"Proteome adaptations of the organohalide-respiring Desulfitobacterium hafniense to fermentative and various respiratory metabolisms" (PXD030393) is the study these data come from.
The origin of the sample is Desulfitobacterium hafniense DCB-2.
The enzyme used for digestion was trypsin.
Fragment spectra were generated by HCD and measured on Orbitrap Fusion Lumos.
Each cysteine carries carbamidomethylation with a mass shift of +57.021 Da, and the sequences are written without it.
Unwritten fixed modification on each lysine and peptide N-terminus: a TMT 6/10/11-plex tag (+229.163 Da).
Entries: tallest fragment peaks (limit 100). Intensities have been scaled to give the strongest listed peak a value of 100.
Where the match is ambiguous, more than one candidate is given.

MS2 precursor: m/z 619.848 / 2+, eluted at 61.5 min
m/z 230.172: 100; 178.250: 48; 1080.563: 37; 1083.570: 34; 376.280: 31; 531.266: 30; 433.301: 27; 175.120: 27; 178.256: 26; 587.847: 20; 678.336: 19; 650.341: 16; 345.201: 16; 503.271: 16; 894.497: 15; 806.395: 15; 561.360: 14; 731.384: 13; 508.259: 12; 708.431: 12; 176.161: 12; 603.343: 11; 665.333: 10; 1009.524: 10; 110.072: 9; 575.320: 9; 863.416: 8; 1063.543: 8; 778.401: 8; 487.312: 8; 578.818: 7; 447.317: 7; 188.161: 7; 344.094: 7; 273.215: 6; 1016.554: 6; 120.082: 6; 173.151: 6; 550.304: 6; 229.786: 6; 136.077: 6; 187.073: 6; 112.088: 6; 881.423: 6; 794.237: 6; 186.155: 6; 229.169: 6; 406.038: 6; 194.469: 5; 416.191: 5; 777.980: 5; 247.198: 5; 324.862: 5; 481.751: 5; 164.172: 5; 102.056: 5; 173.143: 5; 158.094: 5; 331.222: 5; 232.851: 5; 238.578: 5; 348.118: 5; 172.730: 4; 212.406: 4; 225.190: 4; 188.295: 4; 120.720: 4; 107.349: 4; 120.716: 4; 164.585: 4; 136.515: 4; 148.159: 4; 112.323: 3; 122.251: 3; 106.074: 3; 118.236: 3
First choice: DGEFQGK
Conf.: 99%
Modified residues: only the fixed ones
Chemical formula: C49[13C]8H89N11[15N]2O17
Bonds covered: 5 of 6
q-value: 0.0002
From protein: Thioredoxin domain protein (Dhaf_0626, B8FV46)
Position in protein: 82-88
Measured neutral mass: 1237.681 Da
Matched peaks:
- imm E, 102.056
- imm F, 120.082
- intact tag, 230.172
- b1, 345.201
- y1, 376.280
- y2, 433.301
- a3, 503.271
- b3, 531.266
- y3, 561.360
- a4, 650.341
- b4, 678.336
- y4, 708.431
- a5, 778.401
- b5, 806.395
- b6, 863.416
- y6, 894.497